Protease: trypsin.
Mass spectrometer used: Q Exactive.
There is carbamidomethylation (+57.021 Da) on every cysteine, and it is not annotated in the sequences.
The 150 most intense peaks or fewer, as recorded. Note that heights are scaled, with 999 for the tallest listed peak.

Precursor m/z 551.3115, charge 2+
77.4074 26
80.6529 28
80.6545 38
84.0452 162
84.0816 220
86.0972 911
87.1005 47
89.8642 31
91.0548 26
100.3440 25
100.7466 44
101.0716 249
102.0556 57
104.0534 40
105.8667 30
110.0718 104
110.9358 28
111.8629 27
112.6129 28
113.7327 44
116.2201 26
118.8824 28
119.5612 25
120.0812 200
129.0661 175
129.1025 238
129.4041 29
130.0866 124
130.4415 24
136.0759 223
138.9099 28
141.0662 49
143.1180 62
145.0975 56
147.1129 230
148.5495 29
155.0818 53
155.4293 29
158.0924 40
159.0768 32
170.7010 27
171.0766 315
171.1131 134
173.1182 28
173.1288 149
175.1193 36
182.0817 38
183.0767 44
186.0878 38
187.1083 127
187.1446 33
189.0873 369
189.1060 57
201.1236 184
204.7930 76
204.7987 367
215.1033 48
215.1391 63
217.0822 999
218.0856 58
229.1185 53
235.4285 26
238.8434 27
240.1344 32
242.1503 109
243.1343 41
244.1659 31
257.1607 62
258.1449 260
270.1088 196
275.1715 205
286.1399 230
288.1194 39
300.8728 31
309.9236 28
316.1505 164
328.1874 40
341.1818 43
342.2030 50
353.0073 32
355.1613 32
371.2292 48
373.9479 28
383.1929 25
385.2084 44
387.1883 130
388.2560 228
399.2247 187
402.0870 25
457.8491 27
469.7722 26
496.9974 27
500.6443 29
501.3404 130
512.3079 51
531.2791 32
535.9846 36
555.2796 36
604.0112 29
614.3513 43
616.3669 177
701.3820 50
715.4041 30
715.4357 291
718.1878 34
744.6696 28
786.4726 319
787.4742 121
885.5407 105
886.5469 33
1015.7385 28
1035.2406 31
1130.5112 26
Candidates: {"TDVAVDIIQK": "near certain, 99%"}
Modified residues: none; Calculated monoisotopic mass: 1100.6077 Da; Intensity explained: 64%; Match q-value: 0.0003; Cleavage: one end was not made by the enzyme; Residues whose order the peaks leave open: T1-D2
Ions assigned:
  147.11 y1
  275.17 y2
  388.26 y3
  501.34 y4
  616.37 y5
  715.44 y6
  786.47 y7
  885.54 y8
  217.08 b2
  316.15 b3
  387.19 b4
  129.10 y1-H2O
  130.09 y1-NH3
  257.16 y2-H2O
  258.14 y2-NH3
  371.23 y3-NH3
  189.09 a2
  143.12 int VA-CO
  171.11 int VA
  187.11 int DV-CO
  201.12 int DI-CO
  215.10 int DV
  229.12 int DI
  242.15 int IQ
  286.14 int DVA
  328.19 int VDI
  342.20 int DII
  385.21 int DVAV
  399.22 int AVDI
  84.05 immonium Q-NH3
  84.08 immonium K-NH3
  86.10 immonium L/I
  101.07 immonium Q
  87.10 immonium L/I+i
  218.09 b2+i
  787.47 y7+i
  886.55 y8+i